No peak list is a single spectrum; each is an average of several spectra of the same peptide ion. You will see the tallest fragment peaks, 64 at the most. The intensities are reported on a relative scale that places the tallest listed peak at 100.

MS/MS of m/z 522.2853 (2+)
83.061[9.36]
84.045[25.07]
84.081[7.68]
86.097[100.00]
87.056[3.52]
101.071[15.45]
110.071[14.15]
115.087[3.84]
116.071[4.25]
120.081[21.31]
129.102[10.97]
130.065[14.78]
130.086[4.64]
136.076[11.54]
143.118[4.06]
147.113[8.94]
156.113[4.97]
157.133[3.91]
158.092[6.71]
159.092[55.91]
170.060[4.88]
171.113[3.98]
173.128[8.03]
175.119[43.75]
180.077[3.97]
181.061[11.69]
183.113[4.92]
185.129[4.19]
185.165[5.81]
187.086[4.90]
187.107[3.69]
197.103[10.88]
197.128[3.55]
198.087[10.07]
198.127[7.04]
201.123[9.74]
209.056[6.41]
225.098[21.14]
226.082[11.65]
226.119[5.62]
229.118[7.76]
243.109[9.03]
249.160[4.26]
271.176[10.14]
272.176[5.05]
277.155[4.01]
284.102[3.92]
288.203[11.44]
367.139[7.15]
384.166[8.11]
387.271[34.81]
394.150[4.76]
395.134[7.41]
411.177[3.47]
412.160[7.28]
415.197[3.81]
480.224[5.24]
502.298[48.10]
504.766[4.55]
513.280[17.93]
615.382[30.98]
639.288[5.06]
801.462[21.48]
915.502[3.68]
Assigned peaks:
175.119 y(1)
288.203 y(2)
387.271 y(3)
502.298 y(4)
615.382 y(5)
801.462 y(6)
915.502 y(7)
243.109 b(2)
158.092 y(1)-NH3
271.176 y(2)-NH3
225.098 b(2)-H2O
226.082 b(2)-NH3
411.177 b(3)-H2O
412.160 b(3)-NH3
639.288 b(5)-H2O
101.071 a(1)
513.280 parent-H2O++
201.123 int LD-CO
229.118 int LD
415.197 int WLD
84.045 imm Q-NH3
86.097 imm L/I
87.056 imm N
159.092 imm W
Best candidate: QNWLDVIR, firm, 99%
Formula: C47H74N14O13
Share of listed intensity explained: 65%
Cleavages seen: 7 of 7

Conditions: The biological material was derived from Escherichia coli. Fragmentation was carried out by HCD.